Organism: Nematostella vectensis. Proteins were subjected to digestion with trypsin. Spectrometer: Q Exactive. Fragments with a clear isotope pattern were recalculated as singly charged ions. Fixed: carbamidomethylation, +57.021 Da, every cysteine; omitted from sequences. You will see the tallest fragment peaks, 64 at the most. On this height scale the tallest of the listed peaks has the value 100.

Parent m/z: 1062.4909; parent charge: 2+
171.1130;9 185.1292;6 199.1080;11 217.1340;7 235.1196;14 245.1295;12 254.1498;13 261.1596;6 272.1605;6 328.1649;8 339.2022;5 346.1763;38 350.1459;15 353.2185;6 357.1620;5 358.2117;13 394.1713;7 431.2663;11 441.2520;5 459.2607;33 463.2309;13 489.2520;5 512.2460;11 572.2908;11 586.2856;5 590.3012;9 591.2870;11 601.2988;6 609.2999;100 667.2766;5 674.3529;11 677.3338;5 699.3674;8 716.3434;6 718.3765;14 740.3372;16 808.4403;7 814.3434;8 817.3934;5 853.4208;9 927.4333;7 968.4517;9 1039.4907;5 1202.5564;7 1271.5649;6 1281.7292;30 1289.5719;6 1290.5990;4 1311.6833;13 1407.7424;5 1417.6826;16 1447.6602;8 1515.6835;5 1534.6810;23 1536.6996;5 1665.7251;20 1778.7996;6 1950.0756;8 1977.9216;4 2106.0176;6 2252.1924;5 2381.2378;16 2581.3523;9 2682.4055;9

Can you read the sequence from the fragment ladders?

At charge 2+, a precursor m/z of 1062.4909 gives a neutral mass of 2122.967 Da.

y ladder, read from the C-terminal end, beginning with water plus a proton (19.018):
y? 512.2460: +493.2282 = a stretch of undetermined residues
y? 609.2999: +97.0539 = P
y? 740.3372: +131.0373 = M
y? 853.4208: +113.0836 = L/I
y? 968.4517: +115.0309 = D
y? 1039.4907: +71.0390 = A
y? 1202.5564: +163.0657 = Y
y? 1289.5719: +87.0155 = S
y? 1447.6602: +158.0883 = a mass that would fit A + S, or G + T
y? 1534.6810: +87.0208 = S
y? 1665.7251: +131.0441 = M
y? 1778.7996: +113.0745 = L/I
Beyond the last y ion, up to the whole peptide (MH+): 345.17 = a stretch of undetermined residues

b series | from N-terminus | start H+ (1.007):
b2 199.1080: +198.1007 = a mass that would fit P + T
b3 346.1763: +147.0683 = F
b4 459.2607: +113.0844 = L/I
b5 590.3012: +131.0405 = M
b6 677.3338: +87.0326 = S
b? 1271.5649: +594.2311 = a stretch of undetermined residues
b? 1515.6835: +244.1186 = a mass that would fit F + P, or L/I + M
b? 1977.9216: +462.2381 = a stretch of undetermined residues
Between the last b ion and the whole peptide (MH+ - H2O): 128.04 = Q

From b 1977.9216, y 512.2460 and the neutral mass: 365.19 = a stretch of undetermined residues

From these steps alone: (198.1007 Da)FLMS(158.0883 Da)SYADLMP(365.19 Da)Q. L = Leu or Ile.

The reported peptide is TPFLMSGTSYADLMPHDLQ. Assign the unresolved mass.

The gap of 198.1007 is TP, calculated 198.100.
The gap of 158.0883 is GT, calculated 158.069.
The gap of 365.19 is HDL, calculated 365.170.
The peptide's calculated mass is 2122.970 Da.

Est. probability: 99%
Fragment assignments:
y4 512.2460
y5 609.2999
y6 740.3372
y7 853.4208
y8 968.4517
y9 1039.4907
y10 1202.5564
y11 1289.5719
y13 1447.6602
y14 1534.6810
y15 1665.7251
y16 1778.7996
b2 199.1080
b3 346.1763
b4 459.2607
b5 590.3012
b6 677.3338
b12 1271.5649
b14 1515.6835
b18 1977.9216
y5-18 591.2870
b3-18 328.1649
b4-18 441.2520
b5-18 572.2908
b7-18 716.3434
b8-18 817.3934
a2 171.1130
a4 431.2663
internal-PF-28 217.1340
internal-PH 235.1196
internal-PF 245.1295
internal-FL 261.1596
internal-PHD 350.1459
internal-PFL 358.2117
internal-PHDL 463.2309
internal-PFLM 489.2520